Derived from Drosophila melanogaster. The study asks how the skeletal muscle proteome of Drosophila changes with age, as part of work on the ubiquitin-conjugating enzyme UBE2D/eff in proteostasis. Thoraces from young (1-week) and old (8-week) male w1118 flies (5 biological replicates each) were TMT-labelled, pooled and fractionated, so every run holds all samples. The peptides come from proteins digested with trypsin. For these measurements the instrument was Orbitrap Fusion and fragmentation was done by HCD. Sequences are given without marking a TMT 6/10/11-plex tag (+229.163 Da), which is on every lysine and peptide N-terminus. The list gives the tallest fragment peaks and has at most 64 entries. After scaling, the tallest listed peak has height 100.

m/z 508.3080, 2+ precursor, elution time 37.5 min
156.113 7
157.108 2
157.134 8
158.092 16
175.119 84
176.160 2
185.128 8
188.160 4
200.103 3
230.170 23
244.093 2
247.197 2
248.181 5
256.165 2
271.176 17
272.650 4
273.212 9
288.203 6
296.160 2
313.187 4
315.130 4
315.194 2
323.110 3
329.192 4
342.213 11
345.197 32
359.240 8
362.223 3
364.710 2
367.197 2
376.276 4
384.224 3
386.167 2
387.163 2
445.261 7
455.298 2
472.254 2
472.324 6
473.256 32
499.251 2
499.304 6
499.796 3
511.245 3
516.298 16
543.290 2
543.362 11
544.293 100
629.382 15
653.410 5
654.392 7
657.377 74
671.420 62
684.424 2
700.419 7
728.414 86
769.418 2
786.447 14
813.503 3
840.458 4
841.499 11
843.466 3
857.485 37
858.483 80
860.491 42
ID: DQAIALR
Conf.: about even
Could also be: DQALAIR, about even
Leucine and isoleucine cannot be told apart here.
Precursor neutral mass: 1014.601 Da
Peak assignments under the best match: 157.108 y1-H2O; 157.134 internal AI-CO; 158.092 y1-NH3; 175.119 y1; 185.128 internal AI; 200.103 internal QA; 230.170 cleaved tag; 256.165 internal AIA; 271.176 y2-NH3; 288.203 y2; 313.187 internal QAI; 342.213 y3-NH3; 345.197 b1; 359.240 y3; 384.224 internal QAIA; 445.261 a2; 455.298 y4-NH3; 472.324 y4; 473.256 b2; 499.304 precursor-H2O^2+; 499.796 precursor-NH3^2+; 516.298 a3; 543.362 y5; 544.293 b3; 629.382 a4; 654.392 y6-NH3; 657.377 b4; 671.420 y6; 700.419 a5; 728.414 b5; 813.503 a6; 841.499 b6